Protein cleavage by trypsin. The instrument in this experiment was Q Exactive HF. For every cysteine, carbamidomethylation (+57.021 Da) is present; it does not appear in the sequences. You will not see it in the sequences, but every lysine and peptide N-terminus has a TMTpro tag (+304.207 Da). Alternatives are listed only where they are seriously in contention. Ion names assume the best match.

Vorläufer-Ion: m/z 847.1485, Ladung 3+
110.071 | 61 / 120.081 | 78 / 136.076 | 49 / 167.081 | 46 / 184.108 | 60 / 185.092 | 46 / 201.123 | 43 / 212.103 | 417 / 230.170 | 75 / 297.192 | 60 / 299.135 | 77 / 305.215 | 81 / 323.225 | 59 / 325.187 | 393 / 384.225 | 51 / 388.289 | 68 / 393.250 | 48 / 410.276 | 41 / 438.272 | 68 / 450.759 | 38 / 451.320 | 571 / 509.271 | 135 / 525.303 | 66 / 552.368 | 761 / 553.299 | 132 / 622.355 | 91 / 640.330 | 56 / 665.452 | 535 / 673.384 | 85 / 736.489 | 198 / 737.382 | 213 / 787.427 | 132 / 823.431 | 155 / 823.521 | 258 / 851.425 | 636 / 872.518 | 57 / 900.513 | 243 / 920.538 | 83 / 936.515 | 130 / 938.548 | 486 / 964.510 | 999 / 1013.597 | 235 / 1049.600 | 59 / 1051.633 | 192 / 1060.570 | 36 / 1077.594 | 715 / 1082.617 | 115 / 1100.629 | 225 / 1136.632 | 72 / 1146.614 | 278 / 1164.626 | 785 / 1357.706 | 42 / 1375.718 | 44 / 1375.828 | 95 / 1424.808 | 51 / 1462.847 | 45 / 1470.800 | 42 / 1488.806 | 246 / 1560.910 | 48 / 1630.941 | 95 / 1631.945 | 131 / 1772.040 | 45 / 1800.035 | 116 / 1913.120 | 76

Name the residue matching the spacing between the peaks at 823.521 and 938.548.
The gap amounts to 115.027; the matching residue is aspartate (D) at residue mass 115.027.

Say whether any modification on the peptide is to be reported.
Yes, the peptide is modified: oxidation on M2.

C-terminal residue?
That is lysine (K).

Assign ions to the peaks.
451.320 -> y(1)+ +K | 552.368 -> y(2)+ +T | 665.452 -> y(3)+ +L | 736.489 -> y(4)+ +A | 823.521 -> y(5)+ +S | 938.548 -> y(6)+ +D | 1051.633 -> y(7)+ +I | 1462.847 -> y(11)+ | 509.271 -> b(2)+ +GM[+15.9949] | 622.355 -> b(3)+ +I | 737.382 -> b(4)+ +D | 851.425 -> b(5)+ +N | 964.510 -> b(6)+ +L | 1077.594 -> b(7)+ +L | 1164.626 -> b(8)+ +S | 1375.718 -> b(10)+ +PN | 1488.806 -> b(11)+ +L | 920.538 -> y(6)-H2O+ | 673.384 -> b(4)-CH4SO+ | 787.427 -> b(5)-CH4SO+ | 900.513 -> b(6)-CH4SO+ | 1013.597 -> b(7)-CH4SO+ | 1060.570 -> b(7)-NH3+ | 1100.629 -> b(8)-CH4SO+ | 1146.614 -> b(8)-H2O+ | 1357.706 -> b(10)-H2O+ | 1424.808 -> b(11)-CH4SO+ | 1470.800 -> b(11)-H2O+ | 823.431 -> a(5)+ | 936.515 -> a(6)+ | 1049.600 -> a(7)+ | 1136.632 -> a(8)+ | 167.081 -> internal-SP-H2O | 184.108 -> internal-PN-CO | 185.092 -> internal-SP | 201.123 -> internal-LS | 212.103 -> internal-PN | 299.135 -> internal-SPN | 325.187 -> internal-PNL | 438.272 -> internal-PNLI | 553.299 -> internal-PNLID | 640.330 -> internal-PNLIDS | 305.215 -> intact tag

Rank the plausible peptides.
GM[+15.9949]IDNLLSPNLIDSALTK
Certainty: firm, 99%

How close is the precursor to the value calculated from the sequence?
The m/z should be 847.1481 in theory, so the error is +0.5 ppm.

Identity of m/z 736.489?
Peak m/z 736.489 -> y(4)+: the last 4 residues (ALTK), charge 1+.